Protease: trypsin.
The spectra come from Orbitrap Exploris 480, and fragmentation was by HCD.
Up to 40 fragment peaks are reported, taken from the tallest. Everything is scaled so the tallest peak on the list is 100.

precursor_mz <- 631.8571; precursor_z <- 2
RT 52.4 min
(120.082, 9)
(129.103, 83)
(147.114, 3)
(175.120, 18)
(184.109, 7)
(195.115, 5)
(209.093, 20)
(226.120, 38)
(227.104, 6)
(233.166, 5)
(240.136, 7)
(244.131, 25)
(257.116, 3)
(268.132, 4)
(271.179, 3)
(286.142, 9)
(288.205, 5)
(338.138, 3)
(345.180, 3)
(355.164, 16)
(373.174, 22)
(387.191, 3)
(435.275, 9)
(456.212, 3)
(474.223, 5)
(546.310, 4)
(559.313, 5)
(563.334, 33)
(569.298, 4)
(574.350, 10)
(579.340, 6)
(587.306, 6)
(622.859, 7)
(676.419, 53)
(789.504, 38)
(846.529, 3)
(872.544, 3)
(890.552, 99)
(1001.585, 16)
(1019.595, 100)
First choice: DKETLIQFLR
Match confidence: 0.99
Also possible: none found
Chemical formula: C57H95N15O17
Error: -2.7 ppm
Cleavages seen: 9 of 9
Observed mass: 1261.700 Da
Order not shown by the fragments: none
Assignments: 175.120: y_1, 288.205: y_2, 435.275: y_3, 563.334: y_4, 676.419: y_5, 789.504: y_6, 890.552: y_7, 1019.595: y_8, 574.350: y_9^2, 244.131: b_2, 373.174: b_3, 474.223: b_4, 587.306: b_5, 271.179: y_2-NH3, 546.310: y_4-NH3, 872.544: y_7-H2O, 1001.585: y_8-H2O, 226.120: b_2-H2O, 227.104: b_2-NH3, 355.164: b_3-H2O, 456.212: b_4-H2O, 569.298: b_5-H2O, 345.180: a_3, 559.313: a_5, 622.859: precursor-H2O^2, 120.082: immonium F